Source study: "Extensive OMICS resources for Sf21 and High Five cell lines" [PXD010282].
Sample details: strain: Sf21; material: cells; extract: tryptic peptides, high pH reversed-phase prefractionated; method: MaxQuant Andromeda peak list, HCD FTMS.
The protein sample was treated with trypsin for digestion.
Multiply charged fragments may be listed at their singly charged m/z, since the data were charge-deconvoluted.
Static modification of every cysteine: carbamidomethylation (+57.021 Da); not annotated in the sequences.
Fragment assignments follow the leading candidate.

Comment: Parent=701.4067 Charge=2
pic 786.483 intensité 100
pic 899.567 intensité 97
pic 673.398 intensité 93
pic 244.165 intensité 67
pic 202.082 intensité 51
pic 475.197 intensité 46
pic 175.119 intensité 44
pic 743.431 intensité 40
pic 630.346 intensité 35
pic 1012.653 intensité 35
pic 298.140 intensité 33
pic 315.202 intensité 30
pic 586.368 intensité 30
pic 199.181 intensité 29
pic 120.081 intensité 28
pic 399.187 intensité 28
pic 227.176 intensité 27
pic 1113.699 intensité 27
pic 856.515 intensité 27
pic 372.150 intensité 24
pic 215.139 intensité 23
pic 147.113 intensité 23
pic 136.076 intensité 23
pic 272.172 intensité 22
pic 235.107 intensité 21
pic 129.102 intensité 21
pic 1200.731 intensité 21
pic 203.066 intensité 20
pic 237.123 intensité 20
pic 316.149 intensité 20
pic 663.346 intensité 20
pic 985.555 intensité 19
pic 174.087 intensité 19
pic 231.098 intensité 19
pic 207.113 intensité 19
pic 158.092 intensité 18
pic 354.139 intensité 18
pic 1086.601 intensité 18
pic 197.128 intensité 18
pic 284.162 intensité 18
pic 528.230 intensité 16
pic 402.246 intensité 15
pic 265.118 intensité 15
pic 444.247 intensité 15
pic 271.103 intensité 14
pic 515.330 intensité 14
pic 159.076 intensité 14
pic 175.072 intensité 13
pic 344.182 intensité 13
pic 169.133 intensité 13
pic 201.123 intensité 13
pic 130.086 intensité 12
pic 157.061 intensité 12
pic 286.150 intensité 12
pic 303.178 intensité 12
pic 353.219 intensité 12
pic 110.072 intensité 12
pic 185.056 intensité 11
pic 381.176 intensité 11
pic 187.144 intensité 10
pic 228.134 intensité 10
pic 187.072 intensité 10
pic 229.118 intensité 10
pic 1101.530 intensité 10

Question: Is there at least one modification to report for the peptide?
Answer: No, none to report.

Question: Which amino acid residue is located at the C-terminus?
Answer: R = arginine.

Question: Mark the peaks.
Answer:
  175.119 y1
  303.178 y2
  402.246 y3
  515.330 y4
  586.368 y5
  673.398 y6
  786.483 y7
  899.567 y8
  1012.653 y9
  1113.699 y10
  1200.731 y11
  202.082 b2
  158.092 y1-NH3
  286.150 y2-NH3
  185.056 b2-NH3
  271.103 b3-H2O
  372.150 b4-H2O
  174.087 a2
  157.061 int. SS-H2O
  159.076 int. SA
  175.072 int. SS
  187.144 int. TL-CO
  197.128 int. TL-H2O
  199.181 int. LL-CO
  201.123 int. LS
  215.139 int. TL
  227.176 int. LL
  228.134 int. VQ

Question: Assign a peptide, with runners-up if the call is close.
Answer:
* NSSTLLLSALVQR (prob. 99%)

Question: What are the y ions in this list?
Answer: y1, y2, y3, y4, y5, y6, y7, y8, y9, y10 and y11.